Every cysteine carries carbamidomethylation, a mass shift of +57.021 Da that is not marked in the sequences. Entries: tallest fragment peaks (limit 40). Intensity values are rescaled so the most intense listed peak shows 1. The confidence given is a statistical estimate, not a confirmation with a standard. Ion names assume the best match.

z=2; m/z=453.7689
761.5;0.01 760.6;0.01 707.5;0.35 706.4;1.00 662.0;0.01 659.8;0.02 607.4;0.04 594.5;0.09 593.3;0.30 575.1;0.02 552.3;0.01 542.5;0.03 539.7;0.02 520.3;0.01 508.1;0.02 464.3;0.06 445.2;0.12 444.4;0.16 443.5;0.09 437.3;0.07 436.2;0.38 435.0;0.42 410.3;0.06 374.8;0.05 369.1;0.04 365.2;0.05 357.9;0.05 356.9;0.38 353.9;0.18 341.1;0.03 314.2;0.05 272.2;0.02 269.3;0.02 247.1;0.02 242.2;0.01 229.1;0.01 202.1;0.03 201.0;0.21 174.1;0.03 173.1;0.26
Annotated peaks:
| m/z | ion |
|---|---|
| 365.2 | y3+ +FAK |
| 464.3 | y4+ +V |
| 593.3 | y5+ +E |
| 706.4 | y6+ +I |
| 353.9 | y6++ |
| 410.3 | y7++ +L |
| 201.0 | b2+ +SL |
| 314.2 | b3+ +I |
| 542.5 | b5+ +EV |
| 173.1 | a2+ |
| 444.4 | prec-H2O++ |
| 594.5 | y5+ M+1 |
| 707.5 | y6+ M+1 |
Assignment: SLIEVFAK
Match probability: 0.99
Alternatives: none
Modifications: none | Molecular formula: C43H71N9O12 | Error: +1.1 ppm | Matched intensity: 59% | Bond coverage: 5 of 7 | Observed mass: 905.523 Da | Order not shown by the fragments: F6-K8

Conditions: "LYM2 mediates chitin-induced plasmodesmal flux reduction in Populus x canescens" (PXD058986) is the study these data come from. The sample was sourced from Populus tremula x Populus alba. Protease used: trypsin. Instrument = LTQ Orbitrap Velos. Expect fragment mass errors of up to 0.5 m/z.